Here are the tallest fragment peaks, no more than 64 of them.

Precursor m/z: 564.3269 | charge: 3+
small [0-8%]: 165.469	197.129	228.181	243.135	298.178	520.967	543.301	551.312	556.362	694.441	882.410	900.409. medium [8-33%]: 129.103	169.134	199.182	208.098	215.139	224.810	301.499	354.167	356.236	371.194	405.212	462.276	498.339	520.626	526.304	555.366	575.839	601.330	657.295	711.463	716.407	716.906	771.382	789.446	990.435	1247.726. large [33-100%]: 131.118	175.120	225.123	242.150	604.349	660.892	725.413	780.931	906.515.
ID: LQELGVQPDRPVAIR [0.99]
Molecular formula: C74H127N23O22
Intensity explained: 68%
Cleavages seen: 10 of 14
Observed mass: 1689.959 Da
Residues the ladder does not order: P8-D9, P11-I14
Fragment assignments:
169.134	internal PV-CO
175.120	y(1)+
197.129	internal PV
215.139	internal EL-CO
225.123	b(2)-NH3+
242.150	b(2)+
243.135	internal EL
354.167	b(3)-NH3+
356.236	y(6)++
371.194	b(3)+
462.276	y(8)++
526.304	y(9)++
555.366	y(5)+
575.839	y(10)++
604.349	y(11)++
660.892	y(12)++
694.441	y(6)-NH3+
711.463	y(6)+
716.407	y(13)-H2O++
716.906	y(13)-NH3++
725.413	y(13)++
780.931	y(14)-NH3++
789.446	y(14)++
906.515	y(8)-NH3+

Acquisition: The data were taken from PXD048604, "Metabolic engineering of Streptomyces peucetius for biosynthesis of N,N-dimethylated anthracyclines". Organism: Streptomyces peucetius subsp. caesius. The protease used was trypsin. Instrument: Q Exactive HF, HCD.